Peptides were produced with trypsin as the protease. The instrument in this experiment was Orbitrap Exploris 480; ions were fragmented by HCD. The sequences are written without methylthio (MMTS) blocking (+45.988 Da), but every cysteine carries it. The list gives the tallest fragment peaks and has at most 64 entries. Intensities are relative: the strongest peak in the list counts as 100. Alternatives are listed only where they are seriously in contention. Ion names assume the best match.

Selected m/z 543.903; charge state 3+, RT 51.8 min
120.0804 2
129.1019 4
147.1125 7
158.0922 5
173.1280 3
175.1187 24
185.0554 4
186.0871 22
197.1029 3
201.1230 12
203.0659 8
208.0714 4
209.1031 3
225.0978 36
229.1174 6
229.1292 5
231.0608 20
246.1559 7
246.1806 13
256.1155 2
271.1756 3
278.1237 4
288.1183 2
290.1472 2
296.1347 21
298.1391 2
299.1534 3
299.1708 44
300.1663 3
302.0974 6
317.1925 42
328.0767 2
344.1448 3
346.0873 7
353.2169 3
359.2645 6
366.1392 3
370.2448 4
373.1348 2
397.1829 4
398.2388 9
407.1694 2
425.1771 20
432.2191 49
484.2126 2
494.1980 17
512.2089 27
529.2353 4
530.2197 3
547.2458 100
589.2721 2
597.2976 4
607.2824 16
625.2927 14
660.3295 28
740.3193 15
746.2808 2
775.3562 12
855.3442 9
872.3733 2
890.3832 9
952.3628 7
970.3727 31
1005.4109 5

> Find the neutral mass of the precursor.
Neutral mass = 3 × (m/z − 1.00728) = 1628.687 Da.

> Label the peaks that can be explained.
175.1187: y1
246.1559: y2
317.1925: y3
432.2191: y4
547.2458: y5
660.3295: y6
775.3562: y7
890.3832: y8
1005.4109: y9
225.0978: b2
296.1347: b3
425.1771: b4
512.2089: b5
625.2927: b6
740.3193: b7
855.3442: b8
970.3727: b9
158.0922: y1-17
229.1292: y2-17
300.1663: y3-17
529.2353: y5-18
530.2197: y5-17
872.3733: y8-18
278.1237: b3-18
407.1694: b4-18
494.1980: b5-18
607.2824: b6-18
952.3628: b9-18
197.1029: a2
397.1829: a4
484.2126: a5
597.2976: a6
173.1280: internal SL-28
201.1230: internal SL
203.0659: internal DD-28
209.1031: internal HA
229.1174: internal LD
231.0608: internal DD
288.1183: internal AES
302.0974: internal DDA
344.1448: internal LDD
346.0873: internal DDD
373.1348: internal DDAA

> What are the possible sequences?
- SHAESLDDDLDDAAR (confidence 99%)

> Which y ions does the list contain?
y1, y2, y3, y4, y5, y6, y7, y8 and y9.

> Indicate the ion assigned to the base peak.
The ion at m/z 547.2458 is y5, corresponding to the last 5 residues (DDAAR), charge 1+.

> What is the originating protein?
RNA cytidine acetyltransferase (AXG93_4324s1040, A0A176VZV0), residues 911 to 925.